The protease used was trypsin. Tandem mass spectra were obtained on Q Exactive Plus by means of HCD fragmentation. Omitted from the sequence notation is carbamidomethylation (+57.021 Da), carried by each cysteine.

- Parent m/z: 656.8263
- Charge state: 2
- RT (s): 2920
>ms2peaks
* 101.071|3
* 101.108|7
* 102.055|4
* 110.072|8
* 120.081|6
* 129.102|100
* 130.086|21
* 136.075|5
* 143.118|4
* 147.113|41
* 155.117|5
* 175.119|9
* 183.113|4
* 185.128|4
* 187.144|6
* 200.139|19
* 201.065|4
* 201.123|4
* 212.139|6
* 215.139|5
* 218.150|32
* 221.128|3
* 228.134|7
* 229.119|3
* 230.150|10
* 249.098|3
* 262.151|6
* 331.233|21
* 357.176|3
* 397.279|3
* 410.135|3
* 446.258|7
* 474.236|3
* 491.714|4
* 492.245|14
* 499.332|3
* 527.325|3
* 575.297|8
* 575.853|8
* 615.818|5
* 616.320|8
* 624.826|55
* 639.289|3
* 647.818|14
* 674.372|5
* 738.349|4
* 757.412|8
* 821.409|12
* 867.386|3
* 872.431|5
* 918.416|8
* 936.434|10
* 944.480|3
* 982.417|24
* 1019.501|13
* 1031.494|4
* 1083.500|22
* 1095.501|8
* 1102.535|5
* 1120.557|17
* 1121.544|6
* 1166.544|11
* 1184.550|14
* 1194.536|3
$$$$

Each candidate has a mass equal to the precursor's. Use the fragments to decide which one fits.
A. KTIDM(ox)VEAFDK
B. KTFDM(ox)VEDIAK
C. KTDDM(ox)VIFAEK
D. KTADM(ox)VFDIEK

B: KTFDM(ox)VEDIAK. Matched b and y ions by option: 5 for A, 17 for B, 5 for C and 5 for D.

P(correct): 99%
Annotation: 129.102 y(1)-H2O; 624.826 p-CH4SO++; 147.113 y(1); 218.150 y(2); 982.417 b(8); 1083.500 y(9); 130.086 y(1)-NH3; 331.233 y(3); 200.139 y(2)-H2O; 1120.557 y(10)-CH4SO; 1184.550 y(10); 492.245 b(4); 647.818 p-H2O++; 1019.501 y(9)-CH4SO; 821.409 y(7); 1166.544 b(10); 230.150 b(2); 936.434 y(8); 918.416 y(8)-H2O; 1095.501 b(9); 757.412 y(7)-CH4SO; 101.108 a(1); 446.258 y(4); 120.081 imm(F); 212.139 b(2)-H2O; 1102.535 b(10)-CH4SO; 674.372 y(6); 872.431 y(8)-CH4SO; 185.128 IA internal; 738.349 b(6); 491.714 b(8)++; 201.123 y(2)-NH3; 102.055 imm(E); 474.236 b(4)-H2O; 867.386 b(7); 410.135 FDM(ox) internal; 229.119 VE internal